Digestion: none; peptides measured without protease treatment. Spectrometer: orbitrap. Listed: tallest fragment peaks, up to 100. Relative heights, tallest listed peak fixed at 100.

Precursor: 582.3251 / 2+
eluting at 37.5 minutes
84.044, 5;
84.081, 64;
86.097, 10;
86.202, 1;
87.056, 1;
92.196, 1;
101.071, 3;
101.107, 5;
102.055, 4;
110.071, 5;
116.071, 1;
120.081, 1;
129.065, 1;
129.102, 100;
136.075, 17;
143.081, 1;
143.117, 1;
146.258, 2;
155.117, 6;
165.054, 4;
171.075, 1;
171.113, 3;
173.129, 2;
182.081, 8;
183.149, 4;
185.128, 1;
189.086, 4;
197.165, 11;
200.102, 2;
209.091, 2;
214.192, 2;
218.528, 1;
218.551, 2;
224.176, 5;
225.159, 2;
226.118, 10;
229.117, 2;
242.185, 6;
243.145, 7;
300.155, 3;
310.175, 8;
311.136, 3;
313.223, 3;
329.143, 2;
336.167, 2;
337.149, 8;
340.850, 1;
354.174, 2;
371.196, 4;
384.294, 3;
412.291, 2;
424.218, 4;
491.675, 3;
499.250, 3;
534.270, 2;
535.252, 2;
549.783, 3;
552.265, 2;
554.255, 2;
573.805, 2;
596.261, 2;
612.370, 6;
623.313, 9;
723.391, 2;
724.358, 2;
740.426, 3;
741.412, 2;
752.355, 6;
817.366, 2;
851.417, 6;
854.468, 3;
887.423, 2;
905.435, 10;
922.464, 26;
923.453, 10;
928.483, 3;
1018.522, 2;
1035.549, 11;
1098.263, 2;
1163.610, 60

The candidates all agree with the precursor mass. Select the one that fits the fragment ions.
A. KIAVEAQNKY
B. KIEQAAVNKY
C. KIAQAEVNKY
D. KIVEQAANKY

A, which is KIAVEAQNKY. Series b and y, matched ions: 14 for A, 8 for B, 10 for C and 8 for D.

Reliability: firm, 99%
Ion assignments: {"84.044": "imm(E-H2O)", "84.081": "imm(K-NH3)", "86.097": "imm(L/I)", "87.056": "imm(N)", "101.071": "imm(Q)", "101.107": "a1", "102.055": "imm(E)", "136.075": "imm(Y)", "182.081": "y1", "214.192": "a2", "224.176": "b2-H2O", "225.159": "b2-NH3", "242.185": "b2", "300.155": "AVE internal", "310.175": "y2", "311.136": "EAQ-H2O internal", "313.223": "b3", "329.143": "EAQ internal", "384.294": "a4", "412.291": "b4", "424.218": "y3", "535.252": "y4-NH3", "573.805": "p-NH3 2+", "612.370": "b6", "623.313": "y5", "740.426": "b7", "752.355": "y6", "851.417": "y7", "854.468": "b8", "905.435": "y8-NH3", "922.464": "y8", "1018.522": "y9-NH3", "1035.549": "y9"}